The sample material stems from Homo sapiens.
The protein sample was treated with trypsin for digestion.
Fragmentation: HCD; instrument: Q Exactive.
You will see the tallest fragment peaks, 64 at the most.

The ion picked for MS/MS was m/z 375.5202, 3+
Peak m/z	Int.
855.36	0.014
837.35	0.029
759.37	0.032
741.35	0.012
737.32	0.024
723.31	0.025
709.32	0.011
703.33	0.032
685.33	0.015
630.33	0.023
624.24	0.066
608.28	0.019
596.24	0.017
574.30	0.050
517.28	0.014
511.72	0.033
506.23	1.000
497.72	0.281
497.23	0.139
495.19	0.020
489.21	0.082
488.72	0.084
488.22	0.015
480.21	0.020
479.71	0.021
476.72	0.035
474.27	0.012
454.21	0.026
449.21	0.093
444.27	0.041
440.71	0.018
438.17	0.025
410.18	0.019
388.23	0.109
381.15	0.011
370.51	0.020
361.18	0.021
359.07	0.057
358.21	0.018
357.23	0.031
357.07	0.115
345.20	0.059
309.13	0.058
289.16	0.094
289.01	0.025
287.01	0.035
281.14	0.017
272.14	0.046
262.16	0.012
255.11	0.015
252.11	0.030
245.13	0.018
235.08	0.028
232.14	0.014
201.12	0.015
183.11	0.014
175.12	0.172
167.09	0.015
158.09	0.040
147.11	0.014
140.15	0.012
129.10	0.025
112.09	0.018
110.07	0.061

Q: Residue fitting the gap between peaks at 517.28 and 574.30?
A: The spacing of 57.02 matches glycine (G), whose residue mass is 57.02.

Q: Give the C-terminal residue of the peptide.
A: It is arginine (R).

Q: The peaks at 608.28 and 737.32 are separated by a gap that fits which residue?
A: That is a gap of 129.04, so it matches glutamate (E) (residue mass 129.04).

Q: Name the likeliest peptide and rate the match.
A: INH[+57.0215]EGEVNR
Conf.: 90%

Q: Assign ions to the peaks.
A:
imm(H): 110.07
y(1)-17: 158.09
y(1): 175.12
y(2)-17: 272.14
int. NH[+57.0215]-28: 281.14
y(2): 289.16
int. NH[+57.0215]: 309.13
int. H[+57.0215]EG: 381.15
y(3): 388.23
int. NH[+57.0215]E: 438.17
y(7)-17^2: 440.71
y(7)^2: 449.21
int. NH[+57.0215]EG: 495.19
y(8)-18^2: 497.23
y(8)-17^2: 497.72
y(8)^2: 506.23
y(4): 517.28
y(5): 574.30
b(5): 608.28
y(6)-18: 685.33
y(6): 703.33
a(6): 709.32
b(6): 737.32

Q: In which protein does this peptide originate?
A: Histone-binding protein RBBP4 (RBBP4, Q09028), residues 121 to 129; number of other genes with the same peptide: 1.